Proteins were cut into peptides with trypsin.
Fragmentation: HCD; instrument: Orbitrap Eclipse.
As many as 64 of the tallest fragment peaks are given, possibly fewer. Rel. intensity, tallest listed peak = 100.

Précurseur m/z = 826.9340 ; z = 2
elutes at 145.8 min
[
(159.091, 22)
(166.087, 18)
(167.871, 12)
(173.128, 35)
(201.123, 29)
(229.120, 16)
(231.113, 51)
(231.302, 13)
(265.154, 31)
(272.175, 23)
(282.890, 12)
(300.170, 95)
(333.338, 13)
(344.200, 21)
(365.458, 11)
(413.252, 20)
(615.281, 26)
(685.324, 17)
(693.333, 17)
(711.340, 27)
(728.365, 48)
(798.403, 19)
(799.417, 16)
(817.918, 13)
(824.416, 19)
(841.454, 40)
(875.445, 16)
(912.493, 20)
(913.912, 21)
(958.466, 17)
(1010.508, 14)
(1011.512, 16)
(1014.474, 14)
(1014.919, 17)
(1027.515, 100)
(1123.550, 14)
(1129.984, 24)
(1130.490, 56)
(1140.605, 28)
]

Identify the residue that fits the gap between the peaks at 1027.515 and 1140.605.
The match is leucine or isoleucine (L/I): gap 113.090, residue mass 113.084.

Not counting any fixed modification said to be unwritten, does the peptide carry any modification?
None to report.

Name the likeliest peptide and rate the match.
IWISNGGIADIFTVF
Probability: 99%

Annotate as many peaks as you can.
{"159.091": "Imm-W", "166.087": "y1", "173.128": "internal IS-CO", "201.123": "internal IS", "265.154": "y2", "272.175": "a2", "300.170": "b2", "413.252": "b3", "711.340": "b7-NH3", "728.365": "b7", "817.918": "parent-H2O²⁺", "824.416": "b8-NH3", "841.454": "b8", "912.493": "b9", "1027.515": "b10", "1140.605": "b11"}

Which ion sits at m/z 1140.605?
The ion at m/z 1140.605 is b11, corresponding to the first 11 residues (IWISNGGIADI), charge 1+.

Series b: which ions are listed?
b2, b3, b7, b8, b9, b10 and b11.